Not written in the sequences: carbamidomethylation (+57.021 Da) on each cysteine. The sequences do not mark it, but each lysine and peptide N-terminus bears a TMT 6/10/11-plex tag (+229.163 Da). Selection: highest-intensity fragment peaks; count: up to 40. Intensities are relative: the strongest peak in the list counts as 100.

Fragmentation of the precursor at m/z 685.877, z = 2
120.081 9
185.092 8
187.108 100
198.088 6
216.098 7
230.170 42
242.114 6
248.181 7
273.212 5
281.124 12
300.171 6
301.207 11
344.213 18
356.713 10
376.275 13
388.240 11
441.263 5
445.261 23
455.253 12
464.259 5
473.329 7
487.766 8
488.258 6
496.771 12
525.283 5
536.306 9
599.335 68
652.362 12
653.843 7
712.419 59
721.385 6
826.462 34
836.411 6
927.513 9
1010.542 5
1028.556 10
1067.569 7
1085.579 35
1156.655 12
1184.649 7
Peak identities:
y2 +PA 187.11
b1 +A 301.21
b2 +S 388.24
b3 +G 445.26
b5 +PG 599.34
b6 +L 712.42
b7 +N 826.46
b8 +T 927.51
b9 +T 1028.56
b10 +G 1085.58
b11 +V 1184.65
b9-H2O 1010.54
b10-H2O 1067.57
a1 273.21
a11 1156.66
int. NT-H2O 198.09
int. NT 216.10
int. SGP 242.11
tag ion 230.17
Leading candidate: ASGPGLNTTGVPA
Probability: 0.99
Mods: only the fixed ones
Chemical formula: C56[13C]4H100N15[15N]O20
Explained intensity: 72%
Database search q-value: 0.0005
From protein: Filamin-A (FLNA, P21333)
Residues: 1550-1562
Protein's organism: Homo sapiens
Observed mass: 1369.739 Da
Residues the ladder does not order: P4-G5, P12-A13

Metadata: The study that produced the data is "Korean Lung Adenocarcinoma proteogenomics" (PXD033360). Sampled organism(s): Homo sapiens. The sample: material: lung tissue; clinical group: never-smoker lung adenocarcinoma without EGFR or ALK alteration; extract: tryptic peptides, high-pH reversed-phase fraction, global proteome; fraction: 9. The peptides result from digestion with trypsin. Mass spectrometer: Q Exactive. Fragmentation method: HCD.